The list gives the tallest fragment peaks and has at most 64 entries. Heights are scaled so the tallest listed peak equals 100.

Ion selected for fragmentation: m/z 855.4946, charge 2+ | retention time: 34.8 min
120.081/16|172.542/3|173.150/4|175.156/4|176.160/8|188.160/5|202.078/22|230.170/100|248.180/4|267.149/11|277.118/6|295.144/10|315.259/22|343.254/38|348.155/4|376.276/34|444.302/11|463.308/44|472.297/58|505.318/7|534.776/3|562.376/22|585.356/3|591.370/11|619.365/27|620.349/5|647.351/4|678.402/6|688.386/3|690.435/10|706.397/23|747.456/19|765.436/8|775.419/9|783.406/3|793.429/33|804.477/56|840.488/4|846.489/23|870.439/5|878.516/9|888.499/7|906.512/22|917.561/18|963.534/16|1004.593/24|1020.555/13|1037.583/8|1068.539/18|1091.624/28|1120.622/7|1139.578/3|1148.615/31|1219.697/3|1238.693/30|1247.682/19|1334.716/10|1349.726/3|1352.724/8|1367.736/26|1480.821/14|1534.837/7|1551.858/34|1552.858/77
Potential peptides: {"(+229.16)-LEFSSLGGQVSK(+229.16)": 0.99}
Calculated monoisotopic mass: 1708.9765 Da | Mass error: -1.1 ppm | Intensity explained: 75% | Bond coverage: 11 of 11 | Residues the ladder does not order: none
Assigned peaks:
| m/z | ion |
|---|---|
| 120.081 | immonium F |
| 230.170 | tag ion |
| 277.118 | internal-EF |
| 315.259 | a1 |
| 343.254 | b1 |
| 376.276 | y1 |
| 444.302 | a2 |
| 463.308 | y2 |
| 472.297 | b2 |
| 562.376 | y3 |
| 591.370 | a3 |
| 619.365 | b3 |
| 678.402 | a4 |
| 688.386 | b4-H2O |
| 690.435 | y4 |
| 706.397 | b4 |
| 747.456 | y5 |
| 765.436 | a5 |
| 775.419 | b5-H2O |
| 793.429 | b5 |
| 804.477 | y6 |
| 846.489 | precursor-H2O++ |
| 878.516 | a6 |
| 888.499 | b6-H2O |
| 906.512 | b6 |
| 917.561 | y7 |
| 963.534 | b7 |
| 1004.593 | y8 |
| 1020.555 | b8 |
| 1091.624 | y9 |
| 1120.622 | a9 |
| 1148.615 | b9 |
| 1238.693 | y10 |
| 1247.682 | b10 |
| 1334.716 | b11 |
| 1349.726 | y11-H2O |
| 1367.736 | y11 |

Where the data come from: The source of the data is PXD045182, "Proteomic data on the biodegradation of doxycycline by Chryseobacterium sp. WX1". The analysed material came from Chryseobacterium sp. P567. Experimental condition: strain: WX1; material: cells; time: 24 h; medium: doxycycline degradation medium. Proteolytic enzyme: trypsin. Fragmentation by HCD; spectra measured on Orbitrap Exploris 480.